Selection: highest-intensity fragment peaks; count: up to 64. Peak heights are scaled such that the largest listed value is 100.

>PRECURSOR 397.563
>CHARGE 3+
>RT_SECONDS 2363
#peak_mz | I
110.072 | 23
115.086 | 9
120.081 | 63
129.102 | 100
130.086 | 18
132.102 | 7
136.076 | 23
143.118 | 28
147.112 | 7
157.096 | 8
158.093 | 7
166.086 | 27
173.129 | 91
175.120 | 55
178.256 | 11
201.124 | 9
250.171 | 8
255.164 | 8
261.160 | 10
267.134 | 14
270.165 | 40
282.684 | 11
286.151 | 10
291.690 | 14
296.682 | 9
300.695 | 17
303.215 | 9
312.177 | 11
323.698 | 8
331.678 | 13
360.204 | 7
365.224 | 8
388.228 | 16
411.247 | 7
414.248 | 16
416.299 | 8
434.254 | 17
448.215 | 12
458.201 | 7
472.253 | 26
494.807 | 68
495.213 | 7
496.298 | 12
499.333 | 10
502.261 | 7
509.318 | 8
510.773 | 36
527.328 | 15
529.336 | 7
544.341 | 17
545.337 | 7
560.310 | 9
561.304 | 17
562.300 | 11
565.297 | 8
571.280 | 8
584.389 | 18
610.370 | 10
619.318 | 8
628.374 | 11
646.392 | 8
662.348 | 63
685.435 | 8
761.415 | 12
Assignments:
- y1, 175.120
- y2, 303.215
- y3, 434.254
- y4, 565.297
- y5, 662.348
- y5(2+), 331.678
- y6, 761.415
- b5, 529.336
- y1-17, 158.093
Interpretation: TTVKVPMMKR [99%]
Formula: C51H95N15O13S2; Cleavages seen: 6 of 9; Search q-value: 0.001; Protein: Alpha-1-antitrypsin (SERPINA1, P01009); Protein positions: 238-247

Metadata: The sample was sourced from Homo sapiens. Recorded for this sample: clinical group: acute myeloid leukemia; extract: HLA-bound peptides (immunoprecipitation). Proteolytic digestion was not part of the sample preparation. Fragmentation method: HCD.